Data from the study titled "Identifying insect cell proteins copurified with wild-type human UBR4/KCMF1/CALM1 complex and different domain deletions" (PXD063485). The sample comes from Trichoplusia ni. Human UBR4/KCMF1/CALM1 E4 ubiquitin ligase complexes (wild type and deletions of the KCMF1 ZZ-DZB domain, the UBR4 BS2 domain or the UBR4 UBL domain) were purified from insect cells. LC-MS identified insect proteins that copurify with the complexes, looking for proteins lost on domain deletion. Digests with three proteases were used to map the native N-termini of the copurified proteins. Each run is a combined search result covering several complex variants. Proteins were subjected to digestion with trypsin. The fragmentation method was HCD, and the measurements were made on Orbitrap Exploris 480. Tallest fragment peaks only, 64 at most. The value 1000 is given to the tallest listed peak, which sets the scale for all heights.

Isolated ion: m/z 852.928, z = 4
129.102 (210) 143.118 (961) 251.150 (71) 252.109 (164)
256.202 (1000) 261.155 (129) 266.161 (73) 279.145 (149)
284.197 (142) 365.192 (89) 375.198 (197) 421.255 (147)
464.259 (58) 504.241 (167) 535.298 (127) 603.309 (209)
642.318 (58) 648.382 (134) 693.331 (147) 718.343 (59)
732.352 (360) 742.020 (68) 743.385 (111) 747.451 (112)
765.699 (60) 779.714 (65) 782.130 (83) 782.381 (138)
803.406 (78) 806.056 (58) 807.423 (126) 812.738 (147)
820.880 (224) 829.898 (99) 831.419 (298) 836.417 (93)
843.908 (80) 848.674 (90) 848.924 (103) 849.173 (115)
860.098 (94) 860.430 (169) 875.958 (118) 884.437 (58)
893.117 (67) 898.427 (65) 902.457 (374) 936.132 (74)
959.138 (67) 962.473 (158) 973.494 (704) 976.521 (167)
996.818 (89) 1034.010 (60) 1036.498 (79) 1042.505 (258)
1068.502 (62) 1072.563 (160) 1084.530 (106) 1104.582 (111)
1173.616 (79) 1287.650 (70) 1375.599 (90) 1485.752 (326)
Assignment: [Carbamidomethyl]-LIHNLVNDQHTNSDHKPTNTVAAVEVENNK
Confidence in the match: 0.70
Observed mass: 3407.683 Da
Annotated peaks:
m/z 129.102: y1-H2O
m/z 143.118: a1
m/z 251.150: internal IH
m/z 252.109: internal HN
m/z 256.202: a2
m/z 261.155: y2
m/z 266.161: internal HK
m/z 284.197: b2
m/z 365.192: internal IHN
m/z 375.198: y3
m/z 421.255: b3
m/z 464.259: internal HNLV
m/z 504.241: y4
m/z 535.298: b4
m/z 603.309: y5
m/z 648.382: b5
m/z 732.352: y6
m/z 743.385: y14(2+)
m/z 747.451: b6
m/z 779.714: b20(3+)
m/z 782.130: y28(4+)
m/z 782.381: y28(4+) 13C
m/z 807.423: y15(2+)
m/z 812.738: b21(3+)
m/z 829.898: b14(2+)
m/z 831.419: y7
m/z 836.417: b22(3+)
m/z 848.674: precursor-NH3(4+)
m/z 848.924: precursor-NH3(4+) 13C
m/z 849.173: precursor-NH3(4+) 13C2
m/z 860.098: b23(3+)
m/z 860.430: b23(3+) 13C
m/z 875.958: y16(2+)
m/z 893.117: b24(3+)
m/z 898.427: b15(2+)
m/z 902.457: y8
m/z 936.132: b25(3+)
m/z 962.473: b16(2+)
m/z 973.494: y9
m/z 976.521: b8
m/z 996.818: y27(3+)
m/z 1034.010: y19(2+)
m/z 1042.505: y28(3+)
m/z 1072.563: y10
m/z 1084.530: y20(2+)
m/z 1104.582: b9
m/z 1173.616: y11
m/z 1287.650: y12
m/z 1485.752: y14